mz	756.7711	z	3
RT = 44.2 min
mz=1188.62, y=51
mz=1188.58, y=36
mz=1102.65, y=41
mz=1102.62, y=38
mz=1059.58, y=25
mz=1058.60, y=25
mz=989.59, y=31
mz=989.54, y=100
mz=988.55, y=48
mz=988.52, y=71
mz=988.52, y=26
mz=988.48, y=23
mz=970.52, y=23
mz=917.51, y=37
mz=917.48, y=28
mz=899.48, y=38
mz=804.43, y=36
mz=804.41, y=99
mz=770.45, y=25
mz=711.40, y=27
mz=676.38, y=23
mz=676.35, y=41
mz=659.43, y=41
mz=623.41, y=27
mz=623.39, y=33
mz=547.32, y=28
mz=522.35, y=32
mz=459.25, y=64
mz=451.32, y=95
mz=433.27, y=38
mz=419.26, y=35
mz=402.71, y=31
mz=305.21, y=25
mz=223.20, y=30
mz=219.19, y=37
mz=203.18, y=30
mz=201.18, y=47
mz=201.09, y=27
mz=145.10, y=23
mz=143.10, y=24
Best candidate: (itraq8)-QLLSNELLLTQMEK(itraq8), strong, 90%
Monoisotopic mass: 2267.3020 Da
Precursor mass error: -4.7 ppm
Share of listed intensity explained: 22%
Interpreted peaks:
mz=1188.62, y=51, annotation=?
mz=1188.58, y=36, annotation=?
mz=1102.65, y=41, annotation=b7
mz=1102.62, y=38, annotation=?
mz=1059.58, y=25, annotation=?
mz=1058.60, y=25, annotation=?
mz=989.59, y=31, annotation=?
mz=989.54, y=100, annotation=b6
mz=988.55, y=48, annotation=?
mz=988.52, y=71, annotation=?
mz=988.52, y=26, annotation=?
mz=988.48, y=23, annotation=?
mz=970.52, y=23, annotation=?
mz=917.51, y=37, annotation=?
mz=917.48, y=28, annotation=?
mz=899.48, y=38, annotation=?
mz=804.43, y=36, annotation=?
mz=804.41, y=99, annotation=?
mz=770.45, y=25, annotation=?
mz=711.40, y=27, annotation=y3
mz=676.38, y=23, annotation=?
mz=676.35, y=41, annotation=?
mz=659.43, y=41, annotation=b3
mz=623.41, y=27, annotation=?
mz=623.39, y=33, annotation=?
mz=547.32, y=28, annotation=?
mz=522.35, y=32, annotation=?
mz=459.25, y=64, annotation=?
mz=451.32, y=95, annotation=y1
mz=433.27, y=38, annotation=b1
mz=419.26, y=35, annotation=?
mz=402.71, y=31, annotation=?
mz=305.21, y=25, annotation=?
mz=223.20, y=30, annotation=?
mz=219.19, y=37, annotation=?
mz=203.18, y=30, annotation=?
mz=201.18, y=47, annotation=?
mz=201.09, y=27, annotation=?
mz=145.10, y=23, annotation=?
mz=143.10, y=24, annotation=?

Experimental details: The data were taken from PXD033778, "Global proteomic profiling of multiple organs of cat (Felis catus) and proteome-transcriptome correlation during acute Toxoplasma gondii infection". The sample analysed here came from Felis catus. Sample details: time: 7 days post-infection. Enzyme: trypsin. MS/MS acquired on TripleTOF 5600.